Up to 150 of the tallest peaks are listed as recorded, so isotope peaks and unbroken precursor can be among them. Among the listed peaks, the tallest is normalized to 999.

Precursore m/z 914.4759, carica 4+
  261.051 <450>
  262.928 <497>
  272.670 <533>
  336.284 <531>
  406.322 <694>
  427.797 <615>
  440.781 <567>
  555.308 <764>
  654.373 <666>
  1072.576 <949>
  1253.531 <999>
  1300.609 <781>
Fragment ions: 1072.576 y9 | 555.308 b6 | 654.373 b7 +V
Candidates, best first:
1) VAIGDVVIILAYASM[Oxidation]NEDEINAHKPC[Carbamidomethyl]IVLVDEK [0.60]
Neutral mass: 3653.874 Da

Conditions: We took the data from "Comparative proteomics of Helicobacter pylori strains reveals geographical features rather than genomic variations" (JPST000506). Experimental condition: organism: Helicobacter pylori. Proteolysis: trypsin.